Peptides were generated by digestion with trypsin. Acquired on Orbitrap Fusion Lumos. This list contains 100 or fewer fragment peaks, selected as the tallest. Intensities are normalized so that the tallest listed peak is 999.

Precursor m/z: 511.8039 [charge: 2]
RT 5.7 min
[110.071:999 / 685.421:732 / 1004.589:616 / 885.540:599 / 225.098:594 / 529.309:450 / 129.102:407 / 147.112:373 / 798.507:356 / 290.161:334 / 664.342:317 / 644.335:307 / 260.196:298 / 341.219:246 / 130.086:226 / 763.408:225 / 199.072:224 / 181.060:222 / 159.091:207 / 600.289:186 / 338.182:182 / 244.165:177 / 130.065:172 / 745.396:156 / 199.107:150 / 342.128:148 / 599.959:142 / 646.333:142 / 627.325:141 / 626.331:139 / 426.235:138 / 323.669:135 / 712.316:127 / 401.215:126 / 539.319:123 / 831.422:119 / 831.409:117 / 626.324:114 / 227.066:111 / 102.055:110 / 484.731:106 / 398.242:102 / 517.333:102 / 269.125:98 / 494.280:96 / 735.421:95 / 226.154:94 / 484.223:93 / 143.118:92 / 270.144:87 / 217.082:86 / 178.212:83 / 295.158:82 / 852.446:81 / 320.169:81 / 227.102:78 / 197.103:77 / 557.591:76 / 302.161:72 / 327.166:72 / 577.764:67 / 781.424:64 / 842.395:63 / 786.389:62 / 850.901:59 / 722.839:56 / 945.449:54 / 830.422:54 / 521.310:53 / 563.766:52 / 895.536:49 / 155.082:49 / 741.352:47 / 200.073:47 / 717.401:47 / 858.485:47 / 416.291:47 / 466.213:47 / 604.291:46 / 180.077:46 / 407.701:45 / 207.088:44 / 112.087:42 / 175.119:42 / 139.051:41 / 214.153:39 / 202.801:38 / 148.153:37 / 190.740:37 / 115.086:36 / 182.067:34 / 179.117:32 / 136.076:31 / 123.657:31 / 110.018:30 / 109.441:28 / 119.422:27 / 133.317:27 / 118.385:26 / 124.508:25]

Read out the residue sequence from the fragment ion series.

The precursor at m/z 511.8039 with charge 2+ has a neutral mass of 1021.593 Da.

Stepping through the y ions from the C-terminus, beginning from water plus a proton (19.018):
y1 147.112: +128.094 = K
y2 260.196: +113.084 = L/I
y 416.291: +156.095 = a mass that would fit R, or G + V
y 517.333: +101.042 = T
y 685.421: +168.088 = a mass that would fit A + P
y 798.507: +113.086 = L/I
y 885.540: +87.033 = S
Gap between the last y ion and the whole peptide (MH+): 137.06 = H

b series read N-terminus first; origin at a proton (1.007):
b2 225.098: +224.091 = a mass that would fit H + S
b3 338.182: +113.084 = L/I
b 664.342: +326.160 = an open gap
b 763.408: +99.066 = V
Whole peptide (MH+, less water) minus the last b ion: 241.18 = a mass that would fit K + L/I

Given the precursor mass, the b ion at 664.342 and the y ion at 416.291 break bonds that are 57.03 apart: G

Combined: HSL[gap 168.088]TGVLK. These steps give only the mass of each gap. Each L may be isoleucine.

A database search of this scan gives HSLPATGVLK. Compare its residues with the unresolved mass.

PA weighs 168.090, for the gap of 168.088.
Whole peptide: calculated 1021.592 Da, measured 1021.593.

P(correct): 99%
Interpreted peaks: 147.112 = y1+, 260.196 = y2+, 416.291 = y4+, 517.333 = y5+, 685.421 = y7+, 798.507 = y8+, 885.540 = y9+, 225.098 = b2+, 338.182 = b3+, 664.342 = b7+, 763.408 = b8+, 129.102 = y1-H2O+, 130.086 = y1-NH3+, 207.088 = b2-H2O+, 320.169 = b3-H2O+, 295.158 = b6-H2O++, 646.333 = b7-H2O+, 323.669 = b7-H2O++, 745.396 = b8-H2O+, 858.485 = b9-H2O+, 197.103 = a2+, 270.144 = internal-PAT, 327.166 = internal-PATG, 426.235 = internal-PATGV, 539.319 = internal-PATGVL, 110.071 = H immonium